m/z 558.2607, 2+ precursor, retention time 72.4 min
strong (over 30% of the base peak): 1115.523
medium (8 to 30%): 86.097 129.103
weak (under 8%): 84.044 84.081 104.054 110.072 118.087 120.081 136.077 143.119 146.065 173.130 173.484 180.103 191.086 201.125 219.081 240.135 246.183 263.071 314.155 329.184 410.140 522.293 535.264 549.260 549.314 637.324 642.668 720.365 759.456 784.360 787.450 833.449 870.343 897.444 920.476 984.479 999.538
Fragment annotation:
mz,ion
118.087,y1
246.183,y2
522.293,y4
637.324,y5
784.360,y6
897.444,y7
984.479,y8
219.081,b2
870.343,b7
720.365,y6-CH4SO
833.449,y7-CH4SO
920.476,y8-CH4SO
314.155,b3-H2O
191.086,a2
549.260,precursor-H2O++
1115.523,precursor
410.140,internal M(ox)DF
84.044,imm(E-H2O)
84.081,imm(K-NH3)
86.097,imm(L/I)
104.054,imm(M)
120.081,imm(F)
Peptide call: MSIM(ox)DFEKV
Probability: 99%
Other contenders: -
Modifications: oxidation on M4 | Elemental formula: C48H78N10O16S2 | Precursor error: +2.7 ppm | Explained intensity: 80% | Backbone bonds with an ion: 7 of 8 | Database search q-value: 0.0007 | Source protein: Putative ATP-dependent RNA helicase DHX57 (DHX57, Q6P158) | Location: 818-826 | Protein's organism: Homo sapiens | Order taken from the database: F6-E7

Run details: Species of origin: Homo sapiens. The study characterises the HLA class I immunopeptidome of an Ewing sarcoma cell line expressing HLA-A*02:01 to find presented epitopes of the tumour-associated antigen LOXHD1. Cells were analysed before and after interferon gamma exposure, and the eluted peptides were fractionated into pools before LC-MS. Conditions of this sample: run type: fraction series; strain: SK-N-MC expressing HLA-A*02:01; material: cells; health: Ewing sarcoma; treatment: untreated; extract: HLA class I peptides (bb7.2 immunoprecipitation); fraction: 8. Keep in mind that nobody digested this sample with a protease before measuring it. The instrument in this experiment was Orbitrap Fusion.